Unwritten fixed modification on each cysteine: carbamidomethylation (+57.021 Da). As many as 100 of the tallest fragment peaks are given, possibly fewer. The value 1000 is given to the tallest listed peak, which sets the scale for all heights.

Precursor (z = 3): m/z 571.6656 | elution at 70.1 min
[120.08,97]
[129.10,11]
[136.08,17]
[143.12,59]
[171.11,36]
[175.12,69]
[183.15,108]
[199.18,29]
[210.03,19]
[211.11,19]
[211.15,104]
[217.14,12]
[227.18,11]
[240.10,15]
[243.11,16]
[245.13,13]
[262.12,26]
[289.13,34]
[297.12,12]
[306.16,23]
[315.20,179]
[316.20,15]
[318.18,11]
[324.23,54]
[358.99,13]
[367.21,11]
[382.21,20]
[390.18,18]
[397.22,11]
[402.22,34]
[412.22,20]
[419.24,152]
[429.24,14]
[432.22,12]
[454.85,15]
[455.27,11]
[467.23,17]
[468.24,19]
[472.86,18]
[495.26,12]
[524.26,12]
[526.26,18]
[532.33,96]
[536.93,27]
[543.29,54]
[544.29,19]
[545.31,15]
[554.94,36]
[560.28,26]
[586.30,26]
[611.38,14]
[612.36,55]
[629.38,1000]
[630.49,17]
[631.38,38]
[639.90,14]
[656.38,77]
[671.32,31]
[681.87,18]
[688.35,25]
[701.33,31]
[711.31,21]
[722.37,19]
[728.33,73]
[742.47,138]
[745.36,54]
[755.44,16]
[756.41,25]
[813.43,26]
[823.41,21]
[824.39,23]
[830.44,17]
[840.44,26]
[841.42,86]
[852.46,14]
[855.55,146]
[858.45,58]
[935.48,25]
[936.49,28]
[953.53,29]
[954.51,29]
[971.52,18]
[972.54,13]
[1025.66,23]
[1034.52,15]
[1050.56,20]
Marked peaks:
| m/z | ion |
|---|---|
| 120.08 | imm. F |
| 143.12 | a2 |
| 171.11 | b2 |
| 175.12 | y1 |
| 183.15 | int IP-CO |
| 199.18 | int II-CO |
| 211.15 | int IP |
| 217.14 | int IM-CO |
| 227.18 | int II |
| 243.11 | int NQ |
| 245.13 | int IM |
| 262.12 | int FN |
| 289.13 | y2-NH3 |
| 306.16 | y2 |
| 315.20 | y5²⁺ |
| 318.18 | b3 |
| 324.23 | int IIP |
| 390.18 | int FNQ |
| 402.22 | y3-NH3 |
| 419.24 | y3 |
| 432.22 | b4 |
| 532.33 | y4 |
| 560.28 | b5 |
| 612.36 | y5-NH3 |
| 629.38 | y5 |
| 671.32 | b6-NH3 |
| 688.35 | b6 |
| 728.33 | b7-NH3 |
| 742.47 | y6 |
| 745.36 | b7 |
| 840.44 | b8-H2O |
| 841.42 | b8-NH3 |
| 855.55 | y7 |
| 858.45 | b8 |
| 953.53 | b9-H2O |
| 954.51 | b9-NH3 |
| 971.52 | b9 |
| 1025.66 | y9 |
Peptide matches:
1. GLFNQQGIIIPIIMR - high, 99%
Modifications: none
Chemical formula: C79H133N21O19S
Precursor mass error: -3.4 ppm
Share of listed intensity explained: 75%
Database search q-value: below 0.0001
Order taken from the database: G1-L2

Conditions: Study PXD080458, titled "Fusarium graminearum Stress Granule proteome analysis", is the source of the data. Species: Fusarium graminearum. Digested with trypsin. Instrument = Q Exactive.